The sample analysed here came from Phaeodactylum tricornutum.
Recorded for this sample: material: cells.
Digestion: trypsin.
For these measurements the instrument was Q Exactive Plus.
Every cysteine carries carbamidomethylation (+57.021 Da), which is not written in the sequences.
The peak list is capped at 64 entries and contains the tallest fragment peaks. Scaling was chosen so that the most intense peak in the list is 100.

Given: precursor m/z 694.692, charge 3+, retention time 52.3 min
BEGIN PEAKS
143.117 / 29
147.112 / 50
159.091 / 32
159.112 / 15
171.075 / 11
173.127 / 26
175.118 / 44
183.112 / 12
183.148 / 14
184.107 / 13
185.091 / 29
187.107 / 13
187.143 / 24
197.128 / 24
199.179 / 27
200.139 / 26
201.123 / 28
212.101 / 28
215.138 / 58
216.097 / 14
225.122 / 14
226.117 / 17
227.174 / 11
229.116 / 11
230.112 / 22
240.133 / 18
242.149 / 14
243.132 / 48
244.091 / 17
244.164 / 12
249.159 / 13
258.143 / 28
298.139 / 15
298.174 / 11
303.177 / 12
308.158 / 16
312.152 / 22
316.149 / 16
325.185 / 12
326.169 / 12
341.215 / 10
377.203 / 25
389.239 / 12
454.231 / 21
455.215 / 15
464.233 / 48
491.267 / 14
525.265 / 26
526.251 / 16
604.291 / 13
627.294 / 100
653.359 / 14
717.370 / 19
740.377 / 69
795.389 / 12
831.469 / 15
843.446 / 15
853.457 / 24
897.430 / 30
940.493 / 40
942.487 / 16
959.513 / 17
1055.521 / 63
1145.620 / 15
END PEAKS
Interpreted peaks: y(1) (147.11), internal SL-CO (173.13), internal SL-H2O (183.11), internal TI-CO (187.14), internal TI-H2O (197.13), internal LI-CO (199.18), internal AK (200.14), internal SL (201.12), b(2)-H2O (212.10), internal TI (215.14), internal NE-CO (216.10), internal IE-H2O (225.12), internal LI (227.17), internal ID (229.12), b(2) (230.11), internal IE (243.13), internal NE (244.09), y(2)-H2O (258.14), internal IDS-H2O (298.14), internal IDS (316.15), b(3)-H2O (325.19), b(3)-NH3 (326.17), y(3) (377.20), b(4)-H2O (454.23), b(4)-NH3 (455.22), y(4) (464.23), b(5)-H2O (525.27), b(5)-NH3 (526.25), y(5) (627.29), b(6)-H2O (653.36), y(6) (740.38), y(7) (853.46), b(8)-NH3 (897.43), y(8) (940.49), y(9) (1055.52)
What it could be: {"QTIEAKNEIDSLIYSTEK": "99%"}
Modifications: none
Theoretical neutral mass: 2081.0528 Da
Protein's organism: Phaeodactylum tricornutum
Neutral mass: 2081.054 Da
Stretches of unproven order: Q1-T2, I3-I9, T16-E17